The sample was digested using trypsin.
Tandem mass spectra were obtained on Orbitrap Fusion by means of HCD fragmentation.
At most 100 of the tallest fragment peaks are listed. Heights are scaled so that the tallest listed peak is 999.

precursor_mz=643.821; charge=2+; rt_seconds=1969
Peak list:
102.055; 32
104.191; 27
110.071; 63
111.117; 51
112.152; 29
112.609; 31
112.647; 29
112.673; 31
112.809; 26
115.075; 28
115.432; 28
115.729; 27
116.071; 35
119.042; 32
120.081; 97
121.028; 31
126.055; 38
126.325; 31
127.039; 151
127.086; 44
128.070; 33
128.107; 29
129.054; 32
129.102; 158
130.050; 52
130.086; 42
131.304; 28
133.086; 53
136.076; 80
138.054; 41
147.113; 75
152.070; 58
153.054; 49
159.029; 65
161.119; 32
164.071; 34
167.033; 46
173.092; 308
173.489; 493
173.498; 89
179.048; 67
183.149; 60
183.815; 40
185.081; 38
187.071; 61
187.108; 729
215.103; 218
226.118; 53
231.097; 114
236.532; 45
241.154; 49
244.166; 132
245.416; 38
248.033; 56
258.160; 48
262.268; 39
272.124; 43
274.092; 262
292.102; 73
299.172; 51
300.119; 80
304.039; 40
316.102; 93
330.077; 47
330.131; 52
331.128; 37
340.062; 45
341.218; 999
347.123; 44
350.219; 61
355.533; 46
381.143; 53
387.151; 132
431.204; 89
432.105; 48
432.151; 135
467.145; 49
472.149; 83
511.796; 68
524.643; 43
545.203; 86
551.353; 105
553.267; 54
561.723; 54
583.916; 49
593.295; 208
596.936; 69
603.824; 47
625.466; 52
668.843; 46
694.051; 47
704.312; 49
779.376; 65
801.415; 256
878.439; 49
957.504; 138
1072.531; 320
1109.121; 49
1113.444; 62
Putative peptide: DVDGVSM[Dioxidation]PIPPK [fairly high]
Elemental formula: C55H91N13O20S | Monoisotopic mass: 1285.6224 Da | Matched intensity: 38% | Bond coverage: 8 of 11 | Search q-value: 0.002 | Measured neutral mass: 1285.627 Da | Order not shown by the fragments: D1-V2, S6-M7, P8-I9
Ions assigned: 129.102 (y1-H2O) | 130.086 (y1-NH3) | 147.113 (y1) | 187.108 (a2) | 215.103 (b2) | 244.166 (y2) | 272.124 (int. VDG) | 330.131 (b3) | 341.218 (y3) | 387.151 (b4) | 551.353 (y5) | 801.415 (y7) | 957.504 (y9) | 1072.531 (y10)